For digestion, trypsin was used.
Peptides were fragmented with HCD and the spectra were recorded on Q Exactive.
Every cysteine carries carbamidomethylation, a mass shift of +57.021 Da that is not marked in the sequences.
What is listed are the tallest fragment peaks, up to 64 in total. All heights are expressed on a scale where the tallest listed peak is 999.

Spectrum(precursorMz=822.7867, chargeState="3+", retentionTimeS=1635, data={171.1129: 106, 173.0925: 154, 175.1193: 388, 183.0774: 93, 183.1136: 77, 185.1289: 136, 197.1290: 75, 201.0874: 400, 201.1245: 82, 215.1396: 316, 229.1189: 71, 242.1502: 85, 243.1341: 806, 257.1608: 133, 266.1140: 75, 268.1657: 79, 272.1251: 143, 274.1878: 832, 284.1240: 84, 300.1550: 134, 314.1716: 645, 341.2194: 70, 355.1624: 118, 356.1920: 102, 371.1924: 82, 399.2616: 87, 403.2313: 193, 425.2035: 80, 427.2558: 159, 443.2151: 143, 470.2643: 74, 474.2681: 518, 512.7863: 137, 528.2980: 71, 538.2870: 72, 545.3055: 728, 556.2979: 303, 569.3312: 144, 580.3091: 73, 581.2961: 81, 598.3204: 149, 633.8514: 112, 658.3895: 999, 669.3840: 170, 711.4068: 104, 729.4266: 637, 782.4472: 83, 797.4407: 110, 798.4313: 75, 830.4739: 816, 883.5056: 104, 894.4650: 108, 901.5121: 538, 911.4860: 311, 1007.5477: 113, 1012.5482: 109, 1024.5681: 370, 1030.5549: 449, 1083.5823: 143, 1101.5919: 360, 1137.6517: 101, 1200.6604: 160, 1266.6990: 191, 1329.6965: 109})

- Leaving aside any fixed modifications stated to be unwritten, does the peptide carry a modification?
  The answer is no.

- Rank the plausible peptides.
    IEALELQNLLEVAEATAIAAEVR: 0.99

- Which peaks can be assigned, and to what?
  171.1129  internal-VA
173.0925  internal-AT
175.1193  y1+
183.0774  internal-EA-H2O
185.1289  internal-AL
201.0874  internal-EA
201.1245  internal-EV-CO
215.1396  a2+
229.1189  internal-EV
242.1502  internal-LQ
243.1341  b2+
257.1608  y2-NH3+
272.1251  internal-AEA
274.1878  y2+
300.1550  internal-EVA
314.1716  b3+
341.2194  internal-NLL
356.1920  internal-LQN
371.1924  internal-ELQ
399.2616  a4+
403.2313  y3+
427.2558  b4+
443.2151  internal-EALE
470.2643  internal-NLLE
474.2681  y4+
538.2870  b5-H2O+
545.3055  y5+
556.2979  b5+
658.3895  y6+
669.3840  b6+
729.4266  y7+
797.4407  b7+
830.4739  y8+
883.5056  y9-H2O+
894.4650  b8-NH3+
901.5121  y9+
911.4860  b8+
1007.5477  b9-NH3+
1012.5482  y10-H2O+
1024.5681  b9+
1030.5549  y10+
1083.5823  y11-H2O+
1101.5919  y11+
1137.6517  b10+
1200.6604  y12+
1266.6990  b11+
1329.6965  y13+

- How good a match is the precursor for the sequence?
  +0.2 ppm, based on a calculated m/z of 822.7865.